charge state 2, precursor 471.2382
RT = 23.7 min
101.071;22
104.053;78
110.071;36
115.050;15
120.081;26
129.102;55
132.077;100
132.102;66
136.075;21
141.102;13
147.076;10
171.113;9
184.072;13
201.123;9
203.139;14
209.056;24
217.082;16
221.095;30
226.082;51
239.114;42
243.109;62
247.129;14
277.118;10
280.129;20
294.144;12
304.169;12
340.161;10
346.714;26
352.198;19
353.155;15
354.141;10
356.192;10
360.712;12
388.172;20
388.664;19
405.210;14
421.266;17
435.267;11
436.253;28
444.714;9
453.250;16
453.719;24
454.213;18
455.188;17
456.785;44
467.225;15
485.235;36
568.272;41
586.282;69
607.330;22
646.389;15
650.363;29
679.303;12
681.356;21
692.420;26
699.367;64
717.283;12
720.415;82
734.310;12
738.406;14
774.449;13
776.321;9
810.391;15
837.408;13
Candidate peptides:
1. NQLTHTDL (prob. 98%)
Modifications: none
Calculated monoisotopic mass: 940.4614 Da
Mass error: +0.5 ppm
Backbone bonds with an ion: 5 of 7
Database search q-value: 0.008
From protein: Dual specificity protein kinase CLK3 (CLK3, P49761)
Residues: 277-284
Order not fixed by the main ion series: N1-Q2, H5-T6
Explained peaks:
101.071;22 (immonium Q)
104.053;78 (?)
110.071;36 (immonium H)
115.050;15 (?)
120.081;26 (?)
129.102;55 (?)
132.077;100 (?)
132.102;66 (y1)
136.075;21 (?)
141.102;13 (?)
147.076;10 (?)
171.113;9 (?)
184.072;13 (?)
201.123;9 (?)
203.139;14 (?)
209.056;24 (?)
217.082;16 (?)
221.095;30 (?)
226.082;51 (b2-NH3)
239.114;42 (?)
243.109;62 (b2)
247.129;14 (y2)
277.118;10 (?)
280.129;20 (?)
294.144;12 (?)
304.169;12 (?)
340.161;10 (internal THT)
346.714;26 (?)
352.198;19 (internal LTH)
353.155;15 (?)
354.141;10 (internal HTD)
356.192;10 (b3)
360.712;12 (?)
388.172;20 (?)
388.664;19 (?)
405.210;14 (y7-H2O^2)
421.266;17 (?)
435.267;11 (?)
436.253;28 (?)
444.714;9 (?)
453.250;16 (?)
453.719;24 (?)
454.213;18 (?)
455.188;17 (internal THTD)
456.785;44 (?)
467.225;15 (y4-H2O)
485.235;36 (y4)
568.272;41 (y5-H2O)
586.282;69 (y5)
607.330;22 (?)
646.389;15 (?)
650.363;29 (?)
679.303;12 (?)
681.356;21 (y6-H2O)
692.420;26 (?)
699.367;64 (y6)
717.283;12 (?)
720.415;82 (?)
734.310;12 (?)
738.406;14 (?)
774.449;13 (?)
776.321;9 (?)
810.391;15 (y7-NH3)
837.408;13 (?)

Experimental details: Organism(s): Homo sapiens. Conditions of this sample: strain: LP-1; material: cell line MHC class I immunopeptides; extract: sequential acetonitrile elution (mix). Sample preparation did not include digestion with a protease. Instrument and fragmentation method: Q Exactive, HCD.